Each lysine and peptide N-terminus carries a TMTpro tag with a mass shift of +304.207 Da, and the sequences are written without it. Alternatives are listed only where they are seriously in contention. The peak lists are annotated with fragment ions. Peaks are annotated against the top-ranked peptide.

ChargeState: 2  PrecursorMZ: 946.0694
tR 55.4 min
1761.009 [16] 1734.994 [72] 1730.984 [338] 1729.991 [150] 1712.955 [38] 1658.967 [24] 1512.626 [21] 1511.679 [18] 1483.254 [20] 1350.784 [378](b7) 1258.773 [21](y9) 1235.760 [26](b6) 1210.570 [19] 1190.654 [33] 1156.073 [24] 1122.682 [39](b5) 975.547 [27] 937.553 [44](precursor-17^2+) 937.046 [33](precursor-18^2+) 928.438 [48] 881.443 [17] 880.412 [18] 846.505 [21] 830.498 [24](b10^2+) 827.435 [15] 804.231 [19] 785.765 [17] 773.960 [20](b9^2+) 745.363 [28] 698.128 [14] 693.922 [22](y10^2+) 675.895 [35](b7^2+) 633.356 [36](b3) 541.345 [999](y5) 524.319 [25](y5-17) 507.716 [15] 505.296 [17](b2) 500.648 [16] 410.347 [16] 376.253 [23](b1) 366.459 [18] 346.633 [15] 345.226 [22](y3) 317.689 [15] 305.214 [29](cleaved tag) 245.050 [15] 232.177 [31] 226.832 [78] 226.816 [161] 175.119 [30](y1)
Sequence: AEQGKLDPVIGR
How sure: confident, 99%
Formula: C71[13C]14H145N19[15N]4O24
Measured neutral mass: 1890.124 Da

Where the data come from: The digesting enzyme was trypsin. Data were collected on Orbitrap Fusion Lumos.